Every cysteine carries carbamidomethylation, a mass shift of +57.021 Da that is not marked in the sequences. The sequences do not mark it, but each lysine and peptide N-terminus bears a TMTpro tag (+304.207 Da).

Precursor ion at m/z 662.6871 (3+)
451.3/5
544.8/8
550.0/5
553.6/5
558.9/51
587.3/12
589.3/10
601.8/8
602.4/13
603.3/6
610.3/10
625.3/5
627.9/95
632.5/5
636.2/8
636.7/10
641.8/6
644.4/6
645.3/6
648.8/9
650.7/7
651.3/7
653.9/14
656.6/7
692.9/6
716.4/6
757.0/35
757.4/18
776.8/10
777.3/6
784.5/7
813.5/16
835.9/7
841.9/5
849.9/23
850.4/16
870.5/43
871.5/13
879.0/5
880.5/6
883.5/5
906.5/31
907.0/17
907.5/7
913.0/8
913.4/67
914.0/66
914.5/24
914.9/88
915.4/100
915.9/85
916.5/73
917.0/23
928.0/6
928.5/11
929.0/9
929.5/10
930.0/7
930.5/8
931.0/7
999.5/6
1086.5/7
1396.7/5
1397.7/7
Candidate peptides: {"ERPGGVSEGPGGQWLR": 0.99}
Elemental formula: C80[13C]7H137N25[15N]2O26; Calculated mass: 1985.0404 Da; Precursor error: -0.4 ppm; Bond coverage: 11 of 15; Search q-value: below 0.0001; Species: Streptomyces formicae; Observed mass: 1985.039 Da
Explained peaks:
558.9 → b8++
587.3 → b9++
602.4 → y4
603.3 → y4 M+1
636.2 → b10++
692.9 → b12++
716.4 → y6
757.0 → b13++
776.8 → y15++
784.5 → b5-NH3
813.5 → y7
849.9 → b14++
870.5 → y8
871.5 → y8 M+1
883.5 → b6-NH3
906.5 → b15++
999.5 → y9
1086.5 → y10
1396.7 → y14

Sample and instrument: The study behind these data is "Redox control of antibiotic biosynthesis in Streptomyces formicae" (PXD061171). In terms of species, the sample is from Streptomyces formicae. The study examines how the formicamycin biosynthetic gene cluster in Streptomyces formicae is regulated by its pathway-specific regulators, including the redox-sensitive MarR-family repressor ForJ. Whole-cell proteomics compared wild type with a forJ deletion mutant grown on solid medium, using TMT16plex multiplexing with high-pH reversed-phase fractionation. Experimental condition: material: whole-cell biomass; medium: SFM agar; time: 5 days growth. The peptides result from digestion with trypsin. Fragment spectra were generated by CID and measured on Orbitrap Eclipse. Low-resolution MS/MS; allow 0.5 m/z on fragment masses.